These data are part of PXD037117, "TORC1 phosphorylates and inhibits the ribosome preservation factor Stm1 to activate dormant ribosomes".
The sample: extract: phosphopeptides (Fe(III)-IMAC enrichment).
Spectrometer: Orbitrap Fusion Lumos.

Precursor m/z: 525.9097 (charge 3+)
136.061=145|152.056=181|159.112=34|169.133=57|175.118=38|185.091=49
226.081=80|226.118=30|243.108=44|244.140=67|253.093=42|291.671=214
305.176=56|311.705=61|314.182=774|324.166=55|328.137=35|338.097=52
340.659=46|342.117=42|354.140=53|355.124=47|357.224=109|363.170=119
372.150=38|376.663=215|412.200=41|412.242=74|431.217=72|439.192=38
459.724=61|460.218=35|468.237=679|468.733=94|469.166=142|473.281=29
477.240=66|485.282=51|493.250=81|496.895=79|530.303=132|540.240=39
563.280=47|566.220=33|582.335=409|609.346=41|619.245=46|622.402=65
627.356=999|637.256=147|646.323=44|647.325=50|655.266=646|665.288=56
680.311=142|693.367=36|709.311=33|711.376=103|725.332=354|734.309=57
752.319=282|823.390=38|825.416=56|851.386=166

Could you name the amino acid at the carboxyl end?
Arginine (R).

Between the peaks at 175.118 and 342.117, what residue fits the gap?
That is a gap of 166.999, so it matches serine (S) with phosphorylation (residue mass 166.998).

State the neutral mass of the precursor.
A neutral mass of 1574.707 Da follows from (m/z − 1.00728) × 3.

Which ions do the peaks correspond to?
175.118 y1
342.117 y2
725.332 y6
363.170 y6²⁺
496.895 y13³⁺
324.166 b3
439.192 b4
540.240 b5
655.266 b6
328.137 b6²⁺
752.319 b7
376.663 b7²⁺
851.386 b8
244.140 y2-H3PO4
473.281 y4-H3PO4
530.303 y5-H3PO4
627.356 y6-H3PO4
314.182 y6-H3PO4²⁺
412.242 y8-H3PO4²⁺
646.323 y12-H3PO4²⁺
637.256 b6-H2O
734.309 b7-H2O
159.112 a2
823.390 a8
493.250 prec-H3PO4³⁺
253.093 int. HD
354.140 int. HDT
469.166 int. HDTD

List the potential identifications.
SVHDTDPVPGTKS[+79.9663]R (95%)